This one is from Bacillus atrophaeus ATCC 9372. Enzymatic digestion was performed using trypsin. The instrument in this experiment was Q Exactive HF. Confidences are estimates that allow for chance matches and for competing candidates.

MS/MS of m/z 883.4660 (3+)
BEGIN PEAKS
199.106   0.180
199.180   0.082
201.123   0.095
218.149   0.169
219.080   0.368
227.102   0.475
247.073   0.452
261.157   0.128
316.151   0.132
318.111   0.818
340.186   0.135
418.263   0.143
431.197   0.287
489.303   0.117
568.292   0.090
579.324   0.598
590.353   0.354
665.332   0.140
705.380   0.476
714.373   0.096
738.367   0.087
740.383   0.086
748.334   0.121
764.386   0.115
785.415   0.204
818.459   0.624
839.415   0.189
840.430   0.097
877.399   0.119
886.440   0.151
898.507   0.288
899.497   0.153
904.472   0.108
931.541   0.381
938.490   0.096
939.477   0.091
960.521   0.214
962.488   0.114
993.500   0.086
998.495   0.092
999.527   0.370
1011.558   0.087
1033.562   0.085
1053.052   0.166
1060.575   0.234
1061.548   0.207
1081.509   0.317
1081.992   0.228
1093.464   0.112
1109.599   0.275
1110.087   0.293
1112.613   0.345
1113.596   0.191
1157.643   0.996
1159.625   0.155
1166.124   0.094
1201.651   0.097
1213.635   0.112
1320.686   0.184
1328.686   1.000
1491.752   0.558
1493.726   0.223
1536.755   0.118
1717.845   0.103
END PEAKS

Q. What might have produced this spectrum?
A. DMAILADRLITDYPEILDTASIAK, 0.99

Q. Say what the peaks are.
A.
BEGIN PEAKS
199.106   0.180 int PE-CO
199.180   0.082 ?
201.123   0.095 y2-NH3
218.149   0.169 y2
219.080   0.368 a2
227.102   0.475 int PE
247.073   0.452 b2
261.157   0.128 ?
316.151   0.132 ?
318.111   0.818 b3
340.186   0.135 int PEI
418.263   0.143 y4
431.197   0.287 b4
489.303   0.117 y5
568.292   0.090 int PEILD
579.324   0.598 y11++
590.353   0.354 y6
665.332   0.140 ?
705.380   0.476 y7
714.373   0.096 ?
738.367   0.087 ?
740.383   0.086 ?
748.334   0.121 ?
764.386   0.115 ?
785.415   0.204 ?
818.459   0.624 y8
839.415   0.189 ?
840.430   0.097 ?
877.399   0.119 ?
886.440   0.151 b8
898.507   0.288 ?
899.497   0.153 ?
904.472   0.108 ?
931.541   0.381 y9
938.490   0.096 ?
939.477   0.091 ?
960.521   0.214 ?
962.488   0.114 ?
993.500   0.086 ?
998.495   0.092 ?
999.527   0.370 b9
1011.558   0.087 ?
1033.562   0.085 ?
1053.052   0.166 y19++
1060.575   0.234 y10
1061.548   0.207 ?
1081.509   0.317 ?
1081.992   0.228 ?
1093.464   0.112 ?
1109.599   0.275 y20++
1110.087   0.293 ?
1112.613   0.345 b10
1113.596   0.191 ?
1157.643   0.996 y11
1159.625   0.155 ?
1166.124   0.094 y21++
1201.651   0.097 y22++
1213.635   0.112 ?
1320.686   0.184 y12
1328.686   1.000 b12
1491.752   0.558 b13
1493.726   0.223 ?
1536.755   0.118 y14
1717.845   0.103 b15
END PEAKS

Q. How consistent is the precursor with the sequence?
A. The computed m/z is 883.4666; the error is therefore -0.6 ppm.